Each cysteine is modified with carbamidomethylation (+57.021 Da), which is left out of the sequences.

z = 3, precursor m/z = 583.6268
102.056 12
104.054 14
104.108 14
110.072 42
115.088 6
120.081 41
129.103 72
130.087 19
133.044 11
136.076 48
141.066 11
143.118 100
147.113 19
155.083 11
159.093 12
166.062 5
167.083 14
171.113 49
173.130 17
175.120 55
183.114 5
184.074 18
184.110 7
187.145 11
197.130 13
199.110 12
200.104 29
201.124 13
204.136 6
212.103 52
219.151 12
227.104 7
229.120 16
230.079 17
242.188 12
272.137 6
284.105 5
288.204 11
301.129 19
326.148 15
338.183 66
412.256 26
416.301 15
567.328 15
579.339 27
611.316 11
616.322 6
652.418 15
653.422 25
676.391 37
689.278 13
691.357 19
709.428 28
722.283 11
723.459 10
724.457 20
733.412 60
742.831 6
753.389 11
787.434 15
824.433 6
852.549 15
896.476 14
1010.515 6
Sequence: AVLDEPNNYGPPGLHR
Reliability: very high, 99%
Mods: none; Elemental formula: C77H117N23O24; Explained intensity: 36%; Source protein: GTPase FZO1 (uvs-5, Q7RXS3); Location: 156-171; Measured neutral mass: 1747.859 Da
Fragment ions: a(2) at 143.118; y(7) at 733.412; y(1) at 175.120; b(2) at 171.113; Y immonium at 136.076; H immonium at 110.072; y(6) at 676.391; y(5) at 579.339; internal PNN at 326.148; y(8) at 896.476; E immonium at 102.056; y(11)++ at 611.316; y(9) at 1010.515

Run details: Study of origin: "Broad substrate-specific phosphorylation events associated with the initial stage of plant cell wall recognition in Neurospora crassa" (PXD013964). The sample is from Neurospora crassa. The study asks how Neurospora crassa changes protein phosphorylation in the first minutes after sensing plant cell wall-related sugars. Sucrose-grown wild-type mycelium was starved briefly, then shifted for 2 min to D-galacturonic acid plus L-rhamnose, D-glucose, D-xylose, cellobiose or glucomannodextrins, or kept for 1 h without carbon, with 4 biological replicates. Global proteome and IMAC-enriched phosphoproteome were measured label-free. Protease used: trypsin. MS instrument: Q Exactive.